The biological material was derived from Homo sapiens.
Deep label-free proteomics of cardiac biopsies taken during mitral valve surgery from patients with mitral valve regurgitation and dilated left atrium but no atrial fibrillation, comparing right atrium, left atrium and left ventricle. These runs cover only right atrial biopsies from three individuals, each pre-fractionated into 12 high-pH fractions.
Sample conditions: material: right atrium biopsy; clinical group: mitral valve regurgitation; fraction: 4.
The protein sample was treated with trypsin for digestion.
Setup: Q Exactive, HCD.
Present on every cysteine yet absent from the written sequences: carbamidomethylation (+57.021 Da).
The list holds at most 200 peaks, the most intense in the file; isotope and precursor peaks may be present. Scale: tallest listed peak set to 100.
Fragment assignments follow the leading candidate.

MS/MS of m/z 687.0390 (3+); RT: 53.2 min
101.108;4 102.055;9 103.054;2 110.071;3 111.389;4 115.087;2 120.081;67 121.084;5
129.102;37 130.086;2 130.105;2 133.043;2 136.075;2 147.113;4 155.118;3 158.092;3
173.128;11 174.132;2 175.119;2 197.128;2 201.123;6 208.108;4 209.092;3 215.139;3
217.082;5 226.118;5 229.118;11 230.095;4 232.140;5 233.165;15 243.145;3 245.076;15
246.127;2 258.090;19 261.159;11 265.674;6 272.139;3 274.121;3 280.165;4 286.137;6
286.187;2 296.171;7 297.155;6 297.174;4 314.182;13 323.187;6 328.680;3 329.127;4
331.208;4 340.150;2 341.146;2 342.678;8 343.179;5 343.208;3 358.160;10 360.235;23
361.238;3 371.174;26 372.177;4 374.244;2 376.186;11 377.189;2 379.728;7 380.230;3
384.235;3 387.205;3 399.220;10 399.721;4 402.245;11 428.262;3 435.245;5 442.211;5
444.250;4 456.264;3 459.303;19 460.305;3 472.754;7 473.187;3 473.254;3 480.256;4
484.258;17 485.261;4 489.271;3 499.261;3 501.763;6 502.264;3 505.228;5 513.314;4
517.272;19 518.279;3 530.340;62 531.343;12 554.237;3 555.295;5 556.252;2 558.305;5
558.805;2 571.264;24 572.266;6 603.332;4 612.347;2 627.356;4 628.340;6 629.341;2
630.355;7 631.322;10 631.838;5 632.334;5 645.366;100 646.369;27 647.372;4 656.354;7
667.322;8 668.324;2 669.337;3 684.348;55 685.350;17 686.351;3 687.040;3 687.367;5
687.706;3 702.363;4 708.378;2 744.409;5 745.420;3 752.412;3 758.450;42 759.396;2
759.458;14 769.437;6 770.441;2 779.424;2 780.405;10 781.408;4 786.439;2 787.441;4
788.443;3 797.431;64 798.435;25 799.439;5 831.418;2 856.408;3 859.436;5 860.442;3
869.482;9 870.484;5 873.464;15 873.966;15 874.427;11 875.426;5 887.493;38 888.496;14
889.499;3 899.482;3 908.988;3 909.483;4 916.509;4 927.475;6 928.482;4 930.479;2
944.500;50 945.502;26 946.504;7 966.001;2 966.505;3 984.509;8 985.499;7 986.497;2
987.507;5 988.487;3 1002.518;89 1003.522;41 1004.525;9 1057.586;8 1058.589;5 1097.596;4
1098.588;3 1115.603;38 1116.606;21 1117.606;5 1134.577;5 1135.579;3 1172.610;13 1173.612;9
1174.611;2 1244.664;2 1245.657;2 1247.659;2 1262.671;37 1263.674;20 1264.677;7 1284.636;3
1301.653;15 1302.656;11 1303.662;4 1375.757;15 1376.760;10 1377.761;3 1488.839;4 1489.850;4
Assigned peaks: 147.113 y1 +K, 360.235 y3 +GR, 459.303 y4 +V, 530.340 y5 +A, 265.674 y5++, 645.366 y6 +D, 323.187 y6++, 758.450 y7 +I, 379.728 y7++, 887.493 y8 +E, 444.250 y8++, 1002.518 y9 +D, 501.763 y9++, 1115.603 y10 +I, 558.305 y10++, 1262.671 y11 +F, 631.838 y11++, 1375.757 y12 +L, 1488.839 y13 +I, 873.464 y15++ +PC, 908.988 y16++ +A, 966.001 y17++ +N, 243.145 b2 +KN, 314.182 b3 +A, 571.264 b5 +PC, 286.137 b5++, 684.348 b6 +I, 342.678 b6++, 797.431 b7 +L, 399.220 b7++, 944.500 b8 +F, 472.754 b8++, 1057.586 b9 +I, 1172.610 b10 +D, 1301.653 b11 +E, 129.102 y1-H2O, 130.086 y1-NH3, 343.208 y3-NH3, 513.314 y5-NH3, 627.356 y6-H2O, 628.340 y6-NH3, 869.482 y8-H2O, 435.245 y8-H2O++, 984.509 y9-H2O, 985.499 y9-NH3, 1097.596 y10-H2O, 1244.664 y11-H2O, 226.118 b2-NH3, 296.171 b3-H2O, 297.155 b3-NH3, 554.237 b5-NH3, 667.322 b6-NH3, 779.424 b7-H2O, 780.405 b7-NH3, 927.475 b8-NH3, 1284.636 b11-NH3, 101.108 a1, 286.187 a3, 656.354 a6, 769.437 a7, 916.509 a8, 687.040 precursor+++, 201.123 int ID-CO, 217.082 int DE-CO, 229.118 int ID, 230.095 int PC-CO, 233.165 int LF-CO, 245.076 int DE, 246.127 int CI-CO, 258.090 int PC, 261.159 int LF, 274.121 int CI, 329.127 int APC, 340.150 int IDE-H2O, 358.160 int IDE, 371.174 int PCI, 374.244 int ILF, 376.186 int FID, 384.235 int AVGR, 387.205 int CIL, 442.211 int APCI, 473.187 int DEID, 484.258 int PCIL, 489.271 int LFID, 505.228 int FIDE, 631.322 int PCILF, 744.409 int PCILFI, 102.055 imm. E, 120.081 imm. F, 133.043 imm. C(cam), 121.084 imm. F isotope, 130.105 y1-H2O isotope, 343.179 b6++ isotope, 361.238 y3 isotope, 372.177 int PCI isotope, 377.189 int FID isotope, 380.230 y7++ isotope, 399.721 b7++ isotope, 460.305 y4 isotope, 473.254 b8++ isotope, 485.261 int PCIL isotope, 502.264 y9++ isotope, 531.343 y5 isotope, 558.805 y10++ isotope, 572.266 b5 isotope, 629.341 y6-NH3 isotope, 632.334 y11++ isotope, 646.369 y6 isotope, 647.372 y6 2nd isotope, 668.324 b6-NH3 isotope, 685.350 b6 isotope, 686.351 b6 2nd isotope, 759.458 y7 isotope, 770.441 a7 isotope, 781.408 b7-NH3 isotope, 798.435 b7 isotope, 799.439 b7 2nd isotope, 870.484 y8-H2O isotope, 873.966 y15++ isotope, 888.496 y8 isotope, 889.499 y8 2nd isotope, 909.483 y16++ isotope, 928.482 b8-NH3 isotope, 945.502 b8 isotope, 946.504 b8 2nd isotope, 966.505 y17++ isotope, 986.497 y9-NH3 isotope, 1003.522 y9 isotope, 1004.525 y9 2nd isotope, 1058.589 b9 isotope, 1116.606 y10 isotope, 1117.606 y10 2nd isotope, 1173.612 b10 isotope, 1174.611 b10 2nd isotope, 1245.657 y11-H2O isotope, 1263.674 y11 isotope, 1264.677 y11 2nd isotope, 1302.656 b11 isotope, 1303.662 b11 2nd isotope, 1376.760 y12 isotope, 1377.761 y12 2nd isotope, 1489.850 y13 isotope
Suggested sequence: KNAPCILFIDEIDAVGRK, 0.99
PTMs: only the fixed ones
Chemical formula: C91H151N25O27S
Calculated monoisotopic mass: 2058.0932 Da
Error: +1.0 ppm
Intensity explained: 88%
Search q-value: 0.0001
From protein: Mitochondrial inner membrane m-AAA protease component AFG3L2 (AFG3L2, Q9Y4W6)
Species: Homo sapiens
Residues the ladder does not order: P4-C5, G16-R17